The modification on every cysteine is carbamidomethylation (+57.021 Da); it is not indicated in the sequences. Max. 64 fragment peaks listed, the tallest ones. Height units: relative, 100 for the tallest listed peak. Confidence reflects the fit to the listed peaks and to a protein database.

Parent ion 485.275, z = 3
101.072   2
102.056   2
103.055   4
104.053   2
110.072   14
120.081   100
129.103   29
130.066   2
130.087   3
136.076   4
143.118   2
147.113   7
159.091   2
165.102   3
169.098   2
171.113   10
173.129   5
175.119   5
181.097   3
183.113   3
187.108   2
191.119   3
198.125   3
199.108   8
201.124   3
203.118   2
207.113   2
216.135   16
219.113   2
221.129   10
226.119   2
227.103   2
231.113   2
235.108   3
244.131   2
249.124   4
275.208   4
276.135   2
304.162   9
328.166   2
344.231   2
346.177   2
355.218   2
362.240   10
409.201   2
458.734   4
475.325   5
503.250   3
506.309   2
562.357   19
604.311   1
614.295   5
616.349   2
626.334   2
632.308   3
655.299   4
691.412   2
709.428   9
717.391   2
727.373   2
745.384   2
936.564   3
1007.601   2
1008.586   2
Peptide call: TPTFAGGLFSISKK, 0.95
Modified residues: none; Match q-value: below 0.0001; Protein: Polypeptide N-acetylgalactosaminyltransferase 3 (Galnt3, P70419); Protein's organism: Mus musculus; Order taken from the database: T1-P2, T3-F4
Identified fragments:
* 120.081 = immonium F
* 129.103 = y1-H2O
* 130.087 = y1-NH3
* 147.113 = y1
* 171.113 = a2
* 173.129 = int. SI-CO
* 181.097 = b2-H2O
* 183.113 = int. SI-H2O
* 191.119 = int. FA-CO
* 198.125 = int. SK-H2O
* 199.108 = b2
* 201.124 = int. SI
* 207.113 = int. FS-CO
* 216.135 = int. SK
* 219.113 = int. FA
* 221.129 = int. TF-CO
* 231.113 = int. TF-H2O
* 235.108 = int. FS
* 249.124 = int. TF
* 275.208 = y2
* 276.135 = int. FAG
* 328.166 = int. PTF-H2O
* 344.231 = y3-H2O
* 346.177 = int. PTF
* 355.218 = y6 2+
* 362.240 = y3
* 475.325 = y4
* 562.357 = y5
* 604.311 = a7
* 614.295 = b7-H2O
* 632.308 = b7
* 691.412 = y6-H2O
* 709.428 = y6
* 717.391 = a8
* 727.373 = b8-H2O
* 745.384 = b8
* 936.564 = y9
* 1007.601 = y10

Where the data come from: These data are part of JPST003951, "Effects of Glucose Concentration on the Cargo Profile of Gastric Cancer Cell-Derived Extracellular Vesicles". Species of origin: Mus musculus. Sample details: strain: GAN-KP gastric cancer cells; material: extracellular vesicles from conditioned medium. The enzyme used for digestion was trypsin. The peptides were measured on Q Exactive.